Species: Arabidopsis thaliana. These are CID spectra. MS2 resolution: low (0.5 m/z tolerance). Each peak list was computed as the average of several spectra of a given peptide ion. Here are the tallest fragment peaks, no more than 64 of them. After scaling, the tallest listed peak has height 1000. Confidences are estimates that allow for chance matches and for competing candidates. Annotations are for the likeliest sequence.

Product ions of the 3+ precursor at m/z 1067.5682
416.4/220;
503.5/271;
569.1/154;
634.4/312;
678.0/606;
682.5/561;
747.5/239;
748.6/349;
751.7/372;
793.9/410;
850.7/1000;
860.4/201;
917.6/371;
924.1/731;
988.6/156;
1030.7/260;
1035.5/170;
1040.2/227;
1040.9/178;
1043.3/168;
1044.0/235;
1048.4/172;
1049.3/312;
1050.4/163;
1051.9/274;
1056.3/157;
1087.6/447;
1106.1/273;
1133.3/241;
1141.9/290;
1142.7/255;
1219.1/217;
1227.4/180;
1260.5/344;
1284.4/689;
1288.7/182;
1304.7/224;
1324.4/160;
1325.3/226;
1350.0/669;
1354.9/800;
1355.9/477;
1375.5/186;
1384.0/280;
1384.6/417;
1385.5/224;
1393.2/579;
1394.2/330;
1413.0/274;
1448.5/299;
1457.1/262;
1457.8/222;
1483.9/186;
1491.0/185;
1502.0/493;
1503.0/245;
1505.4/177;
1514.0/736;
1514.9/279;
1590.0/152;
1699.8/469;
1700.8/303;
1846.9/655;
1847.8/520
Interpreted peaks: 416.4: y4 | 503.5: y5 +S | 634.4: y6 +M | 747.5: y7 +I | 860.4: y8 +L | 917.6: y9 +G | 1030.7: y10 +L | 1087.6: y11 +G | 1354.9: y14 +PGL | 678.0: y14 2+ | 1502.0: y15 +F | 751.7: y15 2+ | 1260.5: y24 2+ | 682.5: b3 +[iTRAQ8plex]-TYL | 1035.5: b7 | 793.9: b11 2+ | 1699.8: b12 +I | 1846.9: b13 +F | 924.1: b13 2+ | 1284.4: b21 2+ | 1350.0: b22 2+ +M | 1393.2: b23 2+ +S | 1514.0: b26 2+ +GAI | 1483.9: y15-H2O | 1413.0: b24-H2O 2+ | 1448.5: b25-H2O 2+ | 1355.9: y14 iso1 | 1503.0: y15 iso1 | 1700.8: b12 iso1 | 1847.8: b13 iso1
Rank 1: [iTRAQ8plex]-TYLPGQANNC[Carbamidomethyl]YIFPGLGLGLIMSGAIR - secure
Mods: an iTRAQ 8-plex tag on the N-terminus and carbamidomethylation on C10 | Calculated monoisotopic mass: 3199.6829 Da | Backbone bonds with an ion: 14 of 26 | Residues whose order the peaks leave open: T1-L3, P4-A7, N8-Y11, P14-L16, G24-I26